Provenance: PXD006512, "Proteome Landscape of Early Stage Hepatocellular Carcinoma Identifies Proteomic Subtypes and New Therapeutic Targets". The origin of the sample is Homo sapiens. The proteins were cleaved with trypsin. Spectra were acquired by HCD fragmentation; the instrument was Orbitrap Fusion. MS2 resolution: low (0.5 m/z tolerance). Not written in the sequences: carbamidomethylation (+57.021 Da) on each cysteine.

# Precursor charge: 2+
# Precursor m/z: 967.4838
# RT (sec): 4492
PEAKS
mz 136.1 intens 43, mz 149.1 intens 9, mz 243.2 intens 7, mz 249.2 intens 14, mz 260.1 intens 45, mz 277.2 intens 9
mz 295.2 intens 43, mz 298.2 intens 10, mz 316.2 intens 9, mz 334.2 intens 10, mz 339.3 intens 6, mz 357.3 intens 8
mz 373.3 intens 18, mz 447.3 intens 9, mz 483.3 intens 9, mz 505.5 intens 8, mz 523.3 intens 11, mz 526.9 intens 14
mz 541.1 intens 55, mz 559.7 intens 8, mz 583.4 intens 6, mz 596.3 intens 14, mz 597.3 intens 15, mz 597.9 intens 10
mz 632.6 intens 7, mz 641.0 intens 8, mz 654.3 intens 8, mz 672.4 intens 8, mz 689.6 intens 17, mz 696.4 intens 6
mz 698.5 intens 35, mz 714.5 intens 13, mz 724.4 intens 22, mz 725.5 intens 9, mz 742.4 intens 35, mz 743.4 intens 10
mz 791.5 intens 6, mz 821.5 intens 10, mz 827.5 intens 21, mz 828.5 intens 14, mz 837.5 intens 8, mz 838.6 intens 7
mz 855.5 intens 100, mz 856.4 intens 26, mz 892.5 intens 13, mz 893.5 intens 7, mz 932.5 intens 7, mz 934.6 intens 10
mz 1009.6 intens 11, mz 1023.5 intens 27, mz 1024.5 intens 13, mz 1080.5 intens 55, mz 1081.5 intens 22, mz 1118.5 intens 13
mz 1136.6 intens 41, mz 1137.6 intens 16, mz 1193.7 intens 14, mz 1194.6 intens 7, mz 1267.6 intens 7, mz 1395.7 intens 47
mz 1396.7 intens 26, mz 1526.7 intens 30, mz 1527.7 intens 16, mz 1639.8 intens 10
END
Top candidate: MQIMTHLPGAISDMIYI 99%
Modifications: none
Source protein: D-beta-hydroxybutyrate dehydrogenase, mitochondrial (BDH1, Q02338)
Location: 326-342
Organism: Homo sapiens
Measured neutral mass: 1932.953 Da
Residues whose order the peaks leave open: M1-Q2, M4-H6, P8-G9, Y16-I17
What each peak is: Imm-Y (136.1), b2-NH3 (243.2), b2 (260.1), y2-H2O (277.2), y2 (295.2), b3 (373.3), b9 2+ (505.5), b10 2+ (541.1), b11 2+ (597.3), b12 2+ (641.0), y5 (654.3), b13 2+ (698.5), a6 (714.5), b6-H2O (724.4), b6-H2O M+1 (725.5), b6 (742.4), b6 M+1 (743.4), a7 (827.5), b7-H2O (837.5), b7 (855.5), b7 M+1 (856.4), b9 (1009.6), b10 (1080.5), b10 M+1 (1081.5), b11 (1193.7), b11 M+1 (1194.6), b13 (1395.7), b13 M+1 (1396.7), b14 (1526.7), b14 M+1 (1527.7), b15 (1639.8)